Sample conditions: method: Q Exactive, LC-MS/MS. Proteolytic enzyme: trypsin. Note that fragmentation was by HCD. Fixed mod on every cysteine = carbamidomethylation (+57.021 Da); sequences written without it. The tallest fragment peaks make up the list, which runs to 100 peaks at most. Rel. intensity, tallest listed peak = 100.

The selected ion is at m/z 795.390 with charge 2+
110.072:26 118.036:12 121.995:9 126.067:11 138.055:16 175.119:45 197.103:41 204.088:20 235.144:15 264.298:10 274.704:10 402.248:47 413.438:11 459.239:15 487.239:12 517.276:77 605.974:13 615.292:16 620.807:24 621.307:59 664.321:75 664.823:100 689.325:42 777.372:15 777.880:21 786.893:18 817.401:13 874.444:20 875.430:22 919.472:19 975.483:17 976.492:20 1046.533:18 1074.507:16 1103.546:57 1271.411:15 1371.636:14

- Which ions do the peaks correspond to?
  110.072 imm H
175.119 y(1)+
235.144 a(2)+
402.248 y(3)+
459.239 a(4)+
487.239 b(4)+
517.276 y(4)+
615.292 b(6)+
620.807 y(12)++
664.321 y(13)++
664.823 y(13)++ iso1
689.325 y(6)+
874.444 y(8)+
975.483 y(9)+
976.492 y(9)+ iso1
1046.533 y(10)+
1103.546 y(11)+

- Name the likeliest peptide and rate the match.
  YVSHGATGKGN[Deamidated]DQVR 0.99

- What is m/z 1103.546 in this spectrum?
  The peak at m/z 1103.546 comes from y(11)+, that is, the last 11 residues (GATGKGNDQVR), charge 1+.

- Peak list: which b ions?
  b4 and b6.

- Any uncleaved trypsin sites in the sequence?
  1 found, after K9.

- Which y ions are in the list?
  y1, y3, y4, y6, y8, y9, y10, y11, y12 and y13.